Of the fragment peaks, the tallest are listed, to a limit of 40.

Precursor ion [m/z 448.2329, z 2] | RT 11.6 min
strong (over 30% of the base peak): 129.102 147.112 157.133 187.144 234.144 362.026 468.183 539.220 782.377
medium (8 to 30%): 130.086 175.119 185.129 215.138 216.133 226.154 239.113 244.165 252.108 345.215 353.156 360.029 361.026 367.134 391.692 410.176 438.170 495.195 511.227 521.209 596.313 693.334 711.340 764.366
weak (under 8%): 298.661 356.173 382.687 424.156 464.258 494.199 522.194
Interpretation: IADNHTPK 99%
Molecular formula: C38H62N12O13
Intensity explained: 53%
Bonds covered: 6 of 7
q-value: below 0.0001
From protein: Small ubiquitin-related modifier 1 (Sumo1, P63166)
Residues: 71-78
Residues the ladder does not order: N4-H5
Peak identities: 147.11 is y1, 244.17 is y2, 345.22 is y3, 596.31 is y5, 298.66 is y5^2, 711.34 is y6, 356.17 is y6^2, 782.38 is y7, 391.69 is y7^2, 185.13 is b2, 129.10 is y1-H2O, 130.09 is y1-NH3, 226.15 is y2-H2O, 464.26 is y4-H2O, 693.33 is y6-H2O, 764.37 is y7-H2O, 382.69 is y7-H2O^2, 157.13 is a2, 353.16 is int NHT, 367.13 is int DNH, 438.17 is int ADNH, 468.18 is int DNHT

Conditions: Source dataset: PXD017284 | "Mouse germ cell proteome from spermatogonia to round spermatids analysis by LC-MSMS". Species: Mus musculus. Lysis in urea/thiourea/SDS buffer, DTT reduction, IAM alkylation, trypsin digestion; high-pH reversed-phase fractionation into five fractions; Ultimate 3000 nanoLC with Q Exactive HF data-dependent MS/MS. Cleaved with trypsin. The measurements used Q Exactive HF as the mass spectrometer and HCD for fragmentation.